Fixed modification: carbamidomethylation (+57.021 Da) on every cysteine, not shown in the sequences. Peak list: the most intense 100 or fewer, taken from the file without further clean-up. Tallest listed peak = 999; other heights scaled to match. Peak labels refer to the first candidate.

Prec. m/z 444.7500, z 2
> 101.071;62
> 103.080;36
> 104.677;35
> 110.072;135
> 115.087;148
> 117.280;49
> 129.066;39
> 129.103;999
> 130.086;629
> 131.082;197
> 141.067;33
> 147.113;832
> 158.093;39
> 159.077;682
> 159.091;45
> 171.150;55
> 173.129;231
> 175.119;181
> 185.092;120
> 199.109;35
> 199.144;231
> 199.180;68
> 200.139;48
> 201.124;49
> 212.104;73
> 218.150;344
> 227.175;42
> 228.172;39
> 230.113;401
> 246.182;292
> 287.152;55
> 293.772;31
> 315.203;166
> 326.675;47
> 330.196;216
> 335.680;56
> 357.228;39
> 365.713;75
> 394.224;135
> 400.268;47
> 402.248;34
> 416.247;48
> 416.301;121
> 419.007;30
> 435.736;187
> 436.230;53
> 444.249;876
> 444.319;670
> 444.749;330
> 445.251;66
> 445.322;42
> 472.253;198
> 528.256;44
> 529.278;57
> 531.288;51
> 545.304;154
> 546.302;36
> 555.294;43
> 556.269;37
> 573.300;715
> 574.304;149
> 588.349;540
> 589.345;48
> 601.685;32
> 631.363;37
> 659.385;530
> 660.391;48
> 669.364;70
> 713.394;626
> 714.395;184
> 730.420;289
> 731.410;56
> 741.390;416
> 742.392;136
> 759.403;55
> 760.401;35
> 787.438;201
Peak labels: y1+ (147.11), y3+ (416.30), y5+ (588.35), y6+ (659.39), y6++ (330.20), y7+ (730.42), y7++ (365.71), y8+ (787.44), y8++ (394.22), b2+ (159.08), b3+ (230.11), y1-H2O+ (129.10), y1-NH3+ (130.09), y7-NH3+ (713.39), b2-H2O+ (141.07), b3-H2O+ (212.10), a2+ (131.08), parent-H2O++ (435.74), parent-NH3++ (436.23), parent++ (444.75), int GA-CO (101.07), int GA (129.07), parent++ M+1 (445.25), y6+ M+1 (660.39), y7-NH3+ M+1 (714.40)
Peptide call: TGAAGDRLK
Certainty: firm, 99%
Modifications: none | Molecular formula: C36H65N13O13 | Precursor error: +3.3 ppm | Explained intensity: 53% | Protein: Kinesin-like protein KIF13B (KIF13B, Q9NQT8) | Taxon: Homo sapiens | Neutral mass: 887.485 Da

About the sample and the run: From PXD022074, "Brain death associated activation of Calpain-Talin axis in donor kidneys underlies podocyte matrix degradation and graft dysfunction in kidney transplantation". The sample analysed here came from Homo sapiens. Experimental condition: run type: fraction series; material: kidney cortex biopsy, pooled; fraction: gel slice 04. Digestion of the proteins employed trypsin. Spectra were acquired on Q Exactive HF.